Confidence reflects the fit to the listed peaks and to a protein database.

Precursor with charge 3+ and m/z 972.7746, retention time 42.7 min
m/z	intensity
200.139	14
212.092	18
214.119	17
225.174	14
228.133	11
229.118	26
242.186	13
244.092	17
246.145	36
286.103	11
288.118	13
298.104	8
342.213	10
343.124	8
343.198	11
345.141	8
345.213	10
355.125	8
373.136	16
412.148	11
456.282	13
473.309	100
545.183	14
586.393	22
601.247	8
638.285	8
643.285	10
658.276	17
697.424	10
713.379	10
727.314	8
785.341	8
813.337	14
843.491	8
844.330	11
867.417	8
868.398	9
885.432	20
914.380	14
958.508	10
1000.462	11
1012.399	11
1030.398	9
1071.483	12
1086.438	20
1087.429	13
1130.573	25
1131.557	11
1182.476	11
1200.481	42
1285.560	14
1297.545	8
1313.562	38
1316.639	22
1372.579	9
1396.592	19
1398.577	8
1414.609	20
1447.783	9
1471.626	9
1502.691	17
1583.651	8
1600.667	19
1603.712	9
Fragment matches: 246.15 y2 +NL, 345.21 y3 +V, 473.31 y4 +K, 586.39 y5 +I, 843.49 y7 +EQ, 958.51 y8 +D, 1130.57 y10 +GD, 1316.64 y12 +GE, 1502.69 y14 +GE, 813.34 b8, 914.38 b9 +T, 1086.44 b11 +GD, 1200.48 b12 +N, 1313.56 b13 +L, 1414.61 b14 +T, 1471.63 b15 +G, 1600.67 b16 +E, 228.13 y2-18, 229.12 y2-17, 456.28 y4-17, 697.42 y6-17, 286.10 b3-18, 343.12 b4-18, 658.28 b7-18, 1182.48 b12-18, 1396.59 b14-18, 727.31 b15-18^2+, 1583.65 b16-17, 785.34 a8, 1285.56 a13, 214.12 VN internal, 242.19 IK internal, 244.09 GEG internal, 288.12 TGE internal, 342.21 KVN internal, 345.14 TGEG internal, 355.13 DEQ-18 internal, 373.14 DEQ internal
Peptide: STDGSVEHTGDNLTGEGEGDDEQIKVNL
Estimated probability: 0.99
Next best: -
Precursor mass error: +3.9 ppm
Backbone bonds with an ion: 15 of 27
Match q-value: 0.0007
Specificity: one end was not made by the enzyme
Order not shown by the fragments: S1-H8, G10-D11, G17-E18, G19-D20, E22-Q23, N27-L28

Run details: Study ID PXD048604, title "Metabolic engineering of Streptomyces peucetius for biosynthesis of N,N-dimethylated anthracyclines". In terms of species, the sample is from Streptomyces peucetius subsp. caesius. The protease here was trypsin. Acquired on Q Exactive HF with HCD.